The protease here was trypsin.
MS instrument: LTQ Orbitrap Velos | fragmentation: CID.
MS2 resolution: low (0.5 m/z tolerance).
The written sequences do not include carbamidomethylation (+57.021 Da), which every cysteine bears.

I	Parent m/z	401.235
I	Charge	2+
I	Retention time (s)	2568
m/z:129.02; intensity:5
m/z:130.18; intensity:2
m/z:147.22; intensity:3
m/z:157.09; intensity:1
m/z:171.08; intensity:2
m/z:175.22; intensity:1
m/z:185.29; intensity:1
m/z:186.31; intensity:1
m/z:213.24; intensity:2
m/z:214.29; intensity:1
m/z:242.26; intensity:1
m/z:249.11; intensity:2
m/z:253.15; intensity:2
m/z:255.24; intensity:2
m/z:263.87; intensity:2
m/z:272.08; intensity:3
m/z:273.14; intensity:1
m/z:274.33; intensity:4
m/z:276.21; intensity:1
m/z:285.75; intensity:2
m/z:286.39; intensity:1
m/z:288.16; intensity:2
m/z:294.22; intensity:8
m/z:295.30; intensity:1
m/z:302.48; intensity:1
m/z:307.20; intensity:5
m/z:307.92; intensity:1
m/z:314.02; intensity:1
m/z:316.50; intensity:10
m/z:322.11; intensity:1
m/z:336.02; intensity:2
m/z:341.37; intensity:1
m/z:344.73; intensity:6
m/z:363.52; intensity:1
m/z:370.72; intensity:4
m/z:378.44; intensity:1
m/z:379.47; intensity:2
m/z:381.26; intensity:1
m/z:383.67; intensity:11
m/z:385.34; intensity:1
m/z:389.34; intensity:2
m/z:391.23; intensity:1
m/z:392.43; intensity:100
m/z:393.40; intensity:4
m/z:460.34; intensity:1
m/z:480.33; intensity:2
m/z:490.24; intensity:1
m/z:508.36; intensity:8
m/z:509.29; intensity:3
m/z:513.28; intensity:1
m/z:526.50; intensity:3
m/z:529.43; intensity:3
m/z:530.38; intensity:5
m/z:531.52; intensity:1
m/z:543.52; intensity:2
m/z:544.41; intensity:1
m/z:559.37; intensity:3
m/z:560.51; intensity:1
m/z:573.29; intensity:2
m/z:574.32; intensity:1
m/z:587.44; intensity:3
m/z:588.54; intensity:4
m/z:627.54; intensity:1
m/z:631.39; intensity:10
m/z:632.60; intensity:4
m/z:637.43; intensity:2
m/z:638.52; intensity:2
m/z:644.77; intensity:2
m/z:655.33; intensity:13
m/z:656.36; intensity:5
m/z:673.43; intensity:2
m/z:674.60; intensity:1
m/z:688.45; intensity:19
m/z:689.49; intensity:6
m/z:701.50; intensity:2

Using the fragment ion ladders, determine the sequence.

The precursor m/z of 401.235 at charge 2+ translates to a neutral mass of 800.455 Da.

y series, read from the C-terminus, beginning at water plus a proton (19.018):
y1 147.22: +128.20 = K/Q
y2 294.22: +147.00 = F
y4 530.38: +236.16 = a gap consistent with H + V
y5 631.39: +101.01 = T
y6 688.45: +57.06 = G
MH+ - last y ion: 113.01 = L/I

b series, N-terminal residue first, counted from a proton (1.007):
b2 171.08: +170.07 = a gap consistent with A + V, or G + L/I
b3 272.08: +101.00 = T
b5 508.36: +236.28 = a gap consistent with H + V
b6 655.33: +146.97 = F
From the final b ion to the full peptide (MH+, water subtracted): 128.12 = K/Q

What the steps support is LGT[gap 236.28]F(K/Q); they leave the rest open. Leu and Ile weigh the same, so both are written L.

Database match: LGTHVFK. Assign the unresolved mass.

- HV: calculated 236.127, observed 236.28
Total: 800.454 Da calculated, 800.455 Da from the precursor.

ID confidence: 99%
Fragment annotation: y1 (147.22) | b2 (171.08) | b3 (272.08) | y2 (294.22) | y5++ (316.50) | y6++ (344.73) | precursor-H2O++ (392.43) | b5 (508.36) | b5 iso1 (509.29) | y4 (530.38) | y4 iso1 (531.52) | y5 (631.39) | b6-H2O (637.43) | b6 (655.33) | b6 iso1 (656.36) | y6 (688.45) | y6 iso1 (689.49)